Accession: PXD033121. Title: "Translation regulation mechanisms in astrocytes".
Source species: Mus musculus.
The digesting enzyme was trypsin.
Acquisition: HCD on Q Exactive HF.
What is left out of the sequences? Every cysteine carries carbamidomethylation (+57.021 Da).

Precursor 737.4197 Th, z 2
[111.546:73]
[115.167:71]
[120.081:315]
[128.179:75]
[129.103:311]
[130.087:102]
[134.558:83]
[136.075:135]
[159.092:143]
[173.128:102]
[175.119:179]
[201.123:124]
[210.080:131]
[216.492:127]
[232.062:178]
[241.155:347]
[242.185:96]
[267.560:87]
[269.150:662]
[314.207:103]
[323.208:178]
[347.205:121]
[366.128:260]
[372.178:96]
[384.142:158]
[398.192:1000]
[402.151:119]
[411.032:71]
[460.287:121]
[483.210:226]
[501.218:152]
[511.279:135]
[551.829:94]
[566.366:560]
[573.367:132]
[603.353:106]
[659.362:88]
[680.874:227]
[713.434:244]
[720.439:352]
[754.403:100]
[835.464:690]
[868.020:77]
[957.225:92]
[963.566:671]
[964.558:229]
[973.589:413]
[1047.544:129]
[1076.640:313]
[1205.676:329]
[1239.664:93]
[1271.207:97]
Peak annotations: 175.119 [y1], 347.205 [y3], 460.287 [y4], 573.367 [y5], 720.439 [y6], 835.464 [y7], 963.566 [y8], 1076.640 [y9], 1205.676 [y10], 603.353 [y10^2], 269.150 [b2], 398.192 [b3], 511.279 [b4], 754.403 [b6], 659.362 [y11-NH3^2], 241.155 [a2], 242.185 [internal-IK], 372.178 [internal-EEI], 120.081 [immonium F]
Candidate sequences:
- (+26.02)-IEEIKDFLLTAR | 80%
- none of these | 20%